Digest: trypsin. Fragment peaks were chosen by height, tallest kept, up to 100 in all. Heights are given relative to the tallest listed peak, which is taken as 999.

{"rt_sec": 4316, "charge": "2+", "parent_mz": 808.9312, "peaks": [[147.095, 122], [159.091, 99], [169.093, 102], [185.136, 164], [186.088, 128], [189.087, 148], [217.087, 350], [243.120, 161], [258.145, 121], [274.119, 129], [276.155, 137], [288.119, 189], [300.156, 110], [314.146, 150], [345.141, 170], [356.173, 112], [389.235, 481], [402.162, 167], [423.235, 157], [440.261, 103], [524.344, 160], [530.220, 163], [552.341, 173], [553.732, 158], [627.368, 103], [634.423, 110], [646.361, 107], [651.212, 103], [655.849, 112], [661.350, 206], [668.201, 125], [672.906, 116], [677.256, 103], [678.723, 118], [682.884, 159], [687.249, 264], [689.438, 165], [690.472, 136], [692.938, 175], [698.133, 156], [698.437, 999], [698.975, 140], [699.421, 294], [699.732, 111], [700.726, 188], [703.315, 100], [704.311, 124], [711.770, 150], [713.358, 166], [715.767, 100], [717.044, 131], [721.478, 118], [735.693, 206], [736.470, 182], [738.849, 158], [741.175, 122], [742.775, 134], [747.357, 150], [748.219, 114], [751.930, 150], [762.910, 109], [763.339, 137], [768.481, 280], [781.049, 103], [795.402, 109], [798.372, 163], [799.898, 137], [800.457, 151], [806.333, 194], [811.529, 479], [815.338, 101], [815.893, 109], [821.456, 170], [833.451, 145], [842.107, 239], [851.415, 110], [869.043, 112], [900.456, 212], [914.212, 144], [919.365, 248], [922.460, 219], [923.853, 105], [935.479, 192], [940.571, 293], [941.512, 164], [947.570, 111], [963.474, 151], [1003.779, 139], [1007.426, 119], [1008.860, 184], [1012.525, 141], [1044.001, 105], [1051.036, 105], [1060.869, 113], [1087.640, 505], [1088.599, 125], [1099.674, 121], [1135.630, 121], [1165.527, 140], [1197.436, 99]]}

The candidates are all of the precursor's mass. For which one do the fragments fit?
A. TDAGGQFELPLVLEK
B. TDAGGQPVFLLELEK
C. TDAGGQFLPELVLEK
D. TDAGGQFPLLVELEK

Option: A; peptide: TDAGGQFELPLVLEK. Looking at matched b and y ions, we get 10 for A, 7 for B, 8 for C and 8 for D.

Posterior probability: 0.99
Annotated peaks: 186.09 is internal-AGG, 189.09 is a2, 258.15 is y2-H2O, 276.16 is y2, 288.12 is b3, 314.15 is internal-AGGQ, 345.14 is b4, 389.24 is y3, 402.16 is b5, 530.22 is b6, 552.34 is internal-PLVLE, 806.33 is b8, 811.53 is y7, 940.57 is y8, 1087.64 is y9